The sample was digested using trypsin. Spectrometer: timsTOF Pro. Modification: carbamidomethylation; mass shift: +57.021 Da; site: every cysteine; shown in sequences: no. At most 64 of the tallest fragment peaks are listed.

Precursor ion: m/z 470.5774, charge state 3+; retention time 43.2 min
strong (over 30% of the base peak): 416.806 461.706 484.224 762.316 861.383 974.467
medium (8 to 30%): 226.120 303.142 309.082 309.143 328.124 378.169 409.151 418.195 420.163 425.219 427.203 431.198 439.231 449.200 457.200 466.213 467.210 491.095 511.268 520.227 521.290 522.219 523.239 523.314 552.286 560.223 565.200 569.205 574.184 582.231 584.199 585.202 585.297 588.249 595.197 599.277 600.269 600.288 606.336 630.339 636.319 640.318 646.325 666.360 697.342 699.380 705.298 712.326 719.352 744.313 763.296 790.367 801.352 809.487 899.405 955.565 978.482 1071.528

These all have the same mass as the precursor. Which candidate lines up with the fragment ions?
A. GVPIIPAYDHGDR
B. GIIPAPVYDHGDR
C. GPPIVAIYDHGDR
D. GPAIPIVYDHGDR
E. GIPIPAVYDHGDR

D. The b and y ion matches total 2 for A, 4 for B, 2 for C, 7 for D and 4 for E.

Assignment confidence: confident, 99%
Peaks accounted for:
861.383 → y7
762.316 → y6
484.224 → y4
974.467 → y8
431.198 → y7(2+)
1071.528 → y9
744.313 → y6-H2O
226.120 → b3
466.213 → y4-H2O
582.231 → y5-NH3